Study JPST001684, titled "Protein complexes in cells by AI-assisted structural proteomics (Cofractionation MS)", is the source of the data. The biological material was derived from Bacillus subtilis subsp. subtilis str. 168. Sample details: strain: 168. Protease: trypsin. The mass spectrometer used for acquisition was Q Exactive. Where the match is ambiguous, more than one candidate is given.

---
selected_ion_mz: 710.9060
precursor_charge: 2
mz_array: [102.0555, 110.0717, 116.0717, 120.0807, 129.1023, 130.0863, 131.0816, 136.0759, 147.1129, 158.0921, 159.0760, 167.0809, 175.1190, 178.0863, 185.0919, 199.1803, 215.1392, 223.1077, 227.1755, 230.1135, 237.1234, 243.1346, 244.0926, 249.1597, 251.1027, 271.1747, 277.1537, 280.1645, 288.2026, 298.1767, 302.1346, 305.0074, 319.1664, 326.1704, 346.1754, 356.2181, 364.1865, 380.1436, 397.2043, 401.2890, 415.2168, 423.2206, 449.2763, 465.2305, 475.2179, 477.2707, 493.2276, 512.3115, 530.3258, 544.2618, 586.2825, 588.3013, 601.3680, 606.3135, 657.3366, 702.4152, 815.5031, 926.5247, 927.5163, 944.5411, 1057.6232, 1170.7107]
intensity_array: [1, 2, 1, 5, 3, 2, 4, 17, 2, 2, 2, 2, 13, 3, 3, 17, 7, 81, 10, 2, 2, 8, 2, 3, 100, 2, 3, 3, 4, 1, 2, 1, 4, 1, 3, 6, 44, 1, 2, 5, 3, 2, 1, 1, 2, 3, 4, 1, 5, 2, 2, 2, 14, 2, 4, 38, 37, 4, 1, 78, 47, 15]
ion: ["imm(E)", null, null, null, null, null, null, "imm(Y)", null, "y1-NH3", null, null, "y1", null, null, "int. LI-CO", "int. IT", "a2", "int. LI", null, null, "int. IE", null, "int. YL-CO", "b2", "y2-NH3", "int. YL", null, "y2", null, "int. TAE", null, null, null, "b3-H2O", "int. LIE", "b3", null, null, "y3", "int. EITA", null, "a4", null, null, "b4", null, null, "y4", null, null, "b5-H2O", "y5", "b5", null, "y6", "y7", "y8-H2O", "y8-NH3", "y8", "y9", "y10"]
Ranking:
* SYLIEITAEILR 99%
Modified residues: none; Theoretical neutral mass: 1419.7973 Da; Share of listed intensity explained: 90%; Neutral mass: 1419.797 Da; Order not fixed by the main ion series: S1-Y2